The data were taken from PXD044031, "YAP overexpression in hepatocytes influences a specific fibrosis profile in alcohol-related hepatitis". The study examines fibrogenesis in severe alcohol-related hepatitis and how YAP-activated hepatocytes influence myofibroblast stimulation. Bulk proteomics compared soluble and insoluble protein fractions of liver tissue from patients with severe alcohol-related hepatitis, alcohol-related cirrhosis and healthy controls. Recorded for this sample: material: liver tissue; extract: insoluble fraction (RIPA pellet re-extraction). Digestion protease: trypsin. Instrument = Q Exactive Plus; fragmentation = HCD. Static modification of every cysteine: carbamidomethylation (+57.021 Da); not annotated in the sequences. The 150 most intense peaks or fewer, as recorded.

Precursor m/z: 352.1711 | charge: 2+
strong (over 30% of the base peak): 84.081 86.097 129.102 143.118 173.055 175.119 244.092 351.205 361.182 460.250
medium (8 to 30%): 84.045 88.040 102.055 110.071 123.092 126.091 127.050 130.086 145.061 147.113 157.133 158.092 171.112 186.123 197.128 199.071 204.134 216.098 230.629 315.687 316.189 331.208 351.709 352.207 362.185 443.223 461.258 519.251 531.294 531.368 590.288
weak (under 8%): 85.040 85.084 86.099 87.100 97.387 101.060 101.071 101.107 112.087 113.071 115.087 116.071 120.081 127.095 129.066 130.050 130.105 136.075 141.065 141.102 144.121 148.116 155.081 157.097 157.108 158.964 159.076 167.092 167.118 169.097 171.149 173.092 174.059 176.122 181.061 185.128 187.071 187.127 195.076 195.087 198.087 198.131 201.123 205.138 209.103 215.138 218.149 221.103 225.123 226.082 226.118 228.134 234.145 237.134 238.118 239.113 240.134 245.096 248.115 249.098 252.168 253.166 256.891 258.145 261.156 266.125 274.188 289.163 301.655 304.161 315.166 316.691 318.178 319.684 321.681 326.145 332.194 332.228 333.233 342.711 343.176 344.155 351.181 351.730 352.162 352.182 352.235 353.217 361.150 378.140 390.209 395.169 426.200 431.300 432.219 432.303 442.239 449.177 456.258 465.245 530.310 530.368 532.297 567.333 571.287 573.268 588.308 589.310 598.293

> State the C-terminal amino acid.
R = arginine.

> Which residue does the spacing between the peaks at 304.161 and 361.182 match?
The gap comes to 57.021. The residue that fits is glycine (G), residue mass 57.021.

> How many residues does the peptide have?
7 residues.

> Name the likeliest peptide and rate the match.
DGAVGER, very strong, 99%

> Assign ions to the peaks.
175.12 -> y1; 304.16 -> y2; 361.18 -> y3; 460.25 -> y4; 230.63 -> y4^2+; 588.31 -> y6; 173.06 -> b2; 244.09 -> b3; 157.11 -> y1-H2O; 158.09 -> y1-NH3; 344.16 -> y3-NH3; 442.24 -> y4-H2O; 443.22 -> y4-NH3; 571.29 -> y6-NH3; 226.08 -> b3-H2O; 88.04 -> a1; 145.06 -> a2; 216.10 -> a3; 101.07 -> GA-CO internal; 129.07 -> GA internal; 129.10 -> VG-CO internal; 143.12 -> AV-CO internal; 157.10 -> VG internal; 159.08 -> GE-CO internal; 171.11 -> AV internal; 187.07 -> GE internal; 228.13 -> GAV internal; 84.05 -> imm(E-H2O); 102.06 -> imm(E); 112.09 -> imm(R-NH3); 130.11 -> VG-CO internal 13C; 144.12 -> AV-CO internal 13C; 174.06 -> b2 13C; 176.12 -> y1 13C; 245.10 -> b3 13C; 362.19 -> y3 13C; 461.26 -> y4 13C; 589.31 -> y6 13C

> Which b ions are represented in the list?
b2 and b3.

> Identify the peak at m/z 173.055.
The ion b2 gives the peak at m/z 173.055; it corresponds to the first 2 residues (DG), charge 1+.